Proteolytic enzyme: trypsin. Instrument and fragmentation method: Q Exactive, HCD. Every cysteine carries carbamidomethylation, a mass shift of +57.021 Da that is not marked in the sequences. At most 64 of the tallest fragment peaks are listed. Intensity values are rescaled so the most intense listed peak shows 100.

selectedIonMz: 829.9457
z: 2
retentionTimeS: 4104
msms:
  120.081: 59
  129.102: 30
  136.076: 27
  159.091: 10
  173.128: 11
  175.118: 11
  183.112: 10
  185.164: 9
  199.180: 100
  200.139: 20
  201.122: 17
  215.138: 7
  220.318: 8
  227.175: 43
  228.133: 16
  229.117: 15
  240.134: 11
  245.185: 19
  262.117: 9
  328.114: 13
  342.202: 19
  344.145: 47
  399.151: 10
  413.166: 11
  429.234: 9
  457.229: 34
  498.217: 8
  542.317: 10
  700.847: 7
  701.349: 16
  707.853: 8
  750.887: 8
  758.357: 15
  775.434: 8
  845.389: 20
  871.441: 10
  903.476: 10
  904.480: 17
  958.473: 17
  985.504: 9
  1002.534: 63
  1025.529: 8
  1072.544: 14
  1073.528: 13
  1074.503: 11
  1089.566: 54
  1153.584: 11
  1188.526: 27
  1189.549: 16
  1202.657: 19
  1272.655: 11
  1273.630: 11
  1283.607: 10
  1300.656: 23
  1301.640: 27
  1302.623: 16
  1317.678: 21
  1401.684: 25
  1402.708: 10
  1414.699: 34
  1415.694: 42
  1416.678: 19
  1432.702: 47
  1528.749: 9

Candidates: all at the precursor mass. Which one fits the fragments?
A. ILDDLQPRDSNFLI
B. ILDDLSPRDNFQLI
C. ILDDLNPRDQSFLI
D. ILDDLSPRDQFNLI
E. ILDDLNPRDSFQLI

Which one? D, ILDDLSPRDQFNLI. Compare the matched b and y ions: 11 for A, 12 for B, 10 for C, 14 for D and 10 for E.

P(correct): 0.90
Identified fragments: 245.19 [y2 +LI] | 1002.53 [y8] | 1089.57 [y9 +S] | 1202.66 [y10 +L] | 1317.68 [y11 +D] | 1432.70 [y12 +D] | 227.18 [b2 +IL] | 342.20 [b3 +D] | 457.23 [b4 +D] | 1025.53 [b9] | 1153.58 [b10 +Q] | 1300.66 [b11 +F] | 1414.70 [b12 +N] | 707.85 [b12 2+] | 985.50 [y8-NH3] | 1072.54 [y9-NH3] | 1528.75 [y13-NH3] | 199.18 [a2] | 429.23 [a4] | 1272.66 [a11] | 173.13 [int. LS-CO] | 183.11 [int. LS-H2O] | 200.14 [int. NL-CO] | 201.12 [int. LS] | 228.13 [int. NL] | 229.12 [int. LD] | 262.12 [int. FN] | 344.15 [int. LDD] | 758.36 [int. PRDQFN] | 120.08 [immonium F] | 1415.69 [b12 iso1]